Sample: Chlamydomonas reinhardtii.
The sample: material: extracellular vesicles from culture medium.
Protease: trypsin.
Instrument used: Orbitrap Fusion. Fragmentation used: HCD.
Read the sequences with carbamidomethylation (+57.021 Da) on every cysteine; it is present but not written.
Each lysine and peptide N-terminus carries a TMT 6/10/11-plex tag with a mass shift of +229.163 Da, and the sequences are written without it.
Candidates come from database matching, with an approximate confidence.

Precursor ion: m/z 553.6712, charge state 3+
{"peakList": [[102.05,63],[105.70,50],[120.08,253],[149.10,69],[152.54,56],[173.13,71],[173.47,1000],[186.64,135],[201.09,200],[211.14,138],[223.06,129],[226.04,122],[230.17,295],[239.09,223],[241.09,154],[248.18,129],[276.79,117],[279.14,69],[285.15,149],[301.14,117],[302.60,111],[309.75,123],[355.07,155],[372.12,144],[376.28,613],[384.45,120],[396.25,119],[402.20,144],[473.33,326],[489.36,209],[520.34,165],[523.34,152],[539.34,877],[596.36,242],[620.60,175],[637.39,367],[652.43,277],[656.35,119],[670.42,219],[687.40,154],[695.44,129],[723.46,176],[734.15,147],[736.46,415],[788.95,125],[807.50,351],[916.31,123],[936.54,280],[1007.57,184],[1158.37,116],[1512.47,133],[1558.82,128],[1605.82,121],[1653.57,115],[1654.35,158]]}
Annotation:
- 376.28: y1
- 539.34: y2
- 652.43: y3
- 723.46: y4
- 637.39: b3
- 736.46: b4
- 807.50: b5
- 936.54: b6
- 1007.57: b7
- 102.05: imm(E)
- 120.08: imm(F)
- 230.17: intact tag
What it could be: {"FLFVAEAIYK": "99%"}
Molecular formula: C77[13C]8H129N13[15N]2O18
Calculated mass: 1657.9849 Da
Precursor error: +4.1 ppm
Explained intensity: 38%
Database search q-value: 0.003
Taxon: Chlamydomonas reinhardtii
Order taken from the database: F1-F3